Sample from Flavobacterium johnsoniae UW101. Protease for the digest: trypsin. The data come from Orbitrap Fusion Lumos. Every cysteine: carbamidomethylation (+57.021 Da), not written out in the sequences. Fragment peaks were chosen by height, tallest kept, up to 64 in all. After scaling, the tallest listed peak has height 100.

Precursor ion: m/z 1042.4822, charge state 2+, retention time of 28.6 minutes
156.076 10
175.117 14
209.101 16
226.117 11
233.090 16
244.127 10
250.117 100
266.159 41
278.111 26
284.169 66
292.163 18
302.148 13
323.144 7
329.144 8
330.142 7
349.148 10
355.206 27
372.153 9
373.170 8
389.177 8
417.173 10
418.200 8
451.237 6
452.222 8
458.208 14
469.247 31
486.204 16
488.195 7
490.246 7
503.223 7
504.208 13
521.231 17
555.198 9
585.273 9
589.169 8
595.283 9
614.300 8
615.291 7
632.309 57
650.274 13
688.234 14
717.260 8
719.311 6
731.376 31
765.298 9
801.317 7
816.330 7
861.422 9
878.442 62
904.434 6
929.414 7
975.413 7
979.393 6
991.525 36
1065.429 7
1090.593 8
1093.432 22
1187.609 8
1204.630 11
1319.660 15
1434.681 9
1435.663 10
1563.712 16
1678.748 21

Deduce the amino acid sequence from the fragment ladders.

The uncharged mass of the precursor at m/z 1042.4822 (2+) is 2082.950 Da.

We read the y series from the C-terminus, starting from water plus a proton (19.018):
y2 284.169: +265.151 = a gap consistent with H + K
y3 355.206: +71.037 = A
y4 469.247: +114.041 = N
y5 632.309: +163.062 = Y
y6 731.376: +99.067 = V
y7 878.442: +147.066 = F
y8 991.525: +113.083 = L/I
y9 1090.593: +99.068 = V
y10 1204.630: +114.037 = N
y11 1319.660: +115.030 = D
y12 1434.681: +115.021 = D
y14 1678.748: +244.067 = a gap consistent with D + E
Final y -> MH+: 405.21 = a gap that this step does not resolve

b ladder, read from the N-terminal end, beginning with a proton (1.007):
b2 278.111: +277.104 = a gap consistent with N + Y
b4 521.231: +243.120 = a gap consistent with D + K, or G + W, or R + S
b5 650.274: +129.043 = E
b6 765.298: +115.024 = D
b(n) 1093.432: +328.134 = a gap that this step does not resolve

Across the two ladders, b 278.111 to the complement of y 1678.748: 128.11 = K
Across the two ladders, b 521.231 to the complement of y 1678.748: 115.01 = D

Putting the steps together: {277.104}KDEDDNVLFVYNA{265.151}. This is not a full sequence. I and L are not distinguished.

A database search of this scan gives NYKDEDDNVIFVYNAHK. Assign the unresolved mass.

277.104 = NY (calculated 277.106)
265.151 = HK (calculated 265.154)
Whole peptide: calculated 2082.965 Da, measured 2082.950.

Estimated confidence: high
Fragment ions:
mz,ion
209.101,int. AH
244.127,int. KD
250.117,a2
266.159,y2-H2O
278.111,b2
284.169,y2
292.163,int. YK
323.144,int. NAH
329.144,int. DNV
349.148,int. YNA
355.206,y3
373.170,int. KDE
389.177,b3-NH3
451.237,y4-H2O
452.222,y4-NH3
469.247,y4
486.204,int. YNAH
488.195,int. KDED
503.223,b4-H2O
504.208,b4-NH3
521.231,b4
632.309,y5
650.274,b5
731.376,y6
765.298,b6
861.422,y7-NH3
878.442,y7
991.525,y8
1090.593,y9
1093.432,b9
1187.609,y10-NH3
1204.630,y10
1319.660,y11
1434.681,y12
1678.748,y14